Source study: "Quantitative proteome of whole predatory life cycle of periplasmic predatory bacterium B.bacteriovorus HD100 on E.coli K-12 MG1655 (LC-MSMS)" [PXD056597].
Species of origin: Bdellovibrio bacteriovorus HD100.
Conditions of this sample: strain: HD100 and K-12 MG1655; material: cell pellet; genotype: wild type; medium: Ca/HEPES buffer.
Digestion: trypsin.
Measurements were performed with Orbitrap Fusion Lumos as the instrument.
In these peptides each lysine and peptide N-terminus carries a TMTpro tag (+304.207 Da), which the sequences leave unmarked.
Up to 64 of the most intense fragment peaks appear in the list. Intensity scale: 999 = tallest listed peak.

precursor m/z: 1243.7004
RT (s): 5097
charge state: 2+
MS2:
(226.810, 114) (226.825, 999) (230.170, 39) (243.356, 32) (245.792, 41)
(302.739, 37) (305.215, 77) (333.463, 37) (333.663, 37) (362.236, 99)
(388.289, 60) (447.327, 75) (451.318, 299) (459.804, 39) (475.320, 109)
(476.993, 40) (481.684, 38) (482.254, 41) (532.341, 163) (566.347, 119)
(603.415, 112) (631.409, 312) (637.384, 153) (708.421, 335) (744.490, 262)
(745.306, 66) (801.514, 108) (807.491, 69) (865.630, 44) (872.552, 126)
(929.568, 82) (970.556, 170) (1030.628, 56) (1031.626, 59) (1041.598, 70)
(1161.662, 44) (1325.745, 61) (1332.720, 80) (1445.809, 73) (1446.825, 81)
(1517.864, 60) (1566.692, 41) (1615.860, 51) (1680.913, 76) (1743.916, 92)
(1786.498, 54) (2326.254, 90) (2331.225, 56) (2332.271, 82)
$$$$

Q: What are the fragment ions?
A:
ion	m/z
y4	708.421
b4	631.409
y1	451.318
b5	744.490
y6	970.556
b3	532.341
y3	637.384
b7	872.552
y2	566.347
a4	603.415
b2	475.320
b6	801.514
b1	362.236
b8	929.568
b14 M+1	1446.825
b13	1332.720
intact tag	305.215
a2	447.327
b14	1445.809
y7	1041.598
y5	807.491
y11	1325.745
b9 M+1	1031.626
b9	1030.628
b10	1161.662

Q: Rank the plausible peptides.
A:
1. GLGVLGAGTMGGGIAYVAADK (99%)

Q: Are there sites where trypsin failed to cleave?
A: Zero.